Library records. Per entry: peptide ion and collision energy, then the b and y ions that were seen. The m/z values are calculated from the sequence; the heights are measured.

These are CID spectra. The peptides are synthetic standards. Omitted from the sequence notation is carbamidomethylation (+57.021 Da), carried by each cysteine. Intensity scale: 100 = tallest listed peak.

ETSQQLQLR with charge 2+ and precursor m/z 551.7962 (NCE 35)
175.119 23 y1
231.098 3 b2
288.203 76 y2
318.130 1 b3
393.235 12 y6++
416.262 100 y3
436.751 28 y7++
446.188 3 b4
487.275 6 y8++
529.346 77 y4
574.247 6 b5
657.404 49 y5
687.331 8 b6
785.463 5 y6
815.389 7 b7
872.495 17 y7
928.473 8 b8

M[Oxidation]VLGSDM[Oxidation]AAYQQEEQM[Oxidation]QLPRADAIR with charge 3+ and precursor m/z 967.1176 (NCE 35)
359.240 2 y3
360.195 7 b3
399.733 4 y7++
456.275 2 y8++
520.304 1 y9++
593.822 2 y10++
619.276 1 b6
657.851 3 y11++
722.372 3 y12++
766.311 2 b7
786.894 7 y13++
798.458 2 y7
837.348 10 b8
850.923 7 y14++
908.385 3 b9
911.542 3 y8
914.952 14 y15++
996.484 24 y16++
1032.002 17 y17++
1067.521 11 y18++
1071.448 3 b10
1141.039 16 y19++
1198.552 17 y20++
1199.507 6 b11
1242.068 19 y21++
1271.056 100 b22++
1327.566 56 b12
1376.655 2 y24++

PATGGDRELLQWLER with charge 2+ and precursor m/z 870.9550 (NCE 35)
270.145 2 b3
304.162 4 y2
384.188 4 b5
417.246 9 y3
449.225 1 b9++
499.215 11 b6
505.767 1 b10++
569.796 12 b11++
603.325 30 y4
621.851 100 y9++
655.316 18 b7
662.836 9 b12++
679.365 4 y10++
707.875 6 y11++
719.378 8 b13++
731.383 26 y5
736.386 11 y12++
784.358 24 b8
786.910 12 y13++
822.429 14 y14++
844.468 35 y6
897.442 12 b9
957.552 39 y7
1010.527 25 b10
1086.594 38 y8
1138.585 46 b11
1242.695 10 y9
1324.664 18 b12
1437.749 12 b13
1566.791 50 b14

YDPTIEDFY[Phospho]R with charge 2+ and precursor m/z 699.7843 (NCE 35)
279.098 1 b2
376.150 4 b3
418.149 2 y2
560.739 100 y8++
565.217 2 y3
590.282 7 b5
618.253 4 y9++
680.244 8 y4
719.325 2 b6
809.287 14 y5
834.352 1 b7
922.371 5 y6
1023.418 2 y7
1120.471 6 y8

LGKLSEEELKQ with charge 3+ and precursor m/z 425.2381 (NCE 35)
147.076 11 y1
171.113 5 b2
194.631 2 y3++
250.166 5 b5++
259.153 2 y4++
275.171 11 y2
299.208 6 b3
314.687 17 b6++
323.674 5 y5++
379.208 26 b7++
388.255 33 y3
412.292 8 b4
443.729 13 b8++
488.253 3 y8++
499.324 11 b5
500.271 9 b9++
517.298 32 y4
552.301 26 y9++
564.319 20 b10++
580.812 100 y10++
628.366 13 b6
646.341 14 y5
757.409 6 b7
886.452 4 b8
975.499 1 y8
999.536 9 b9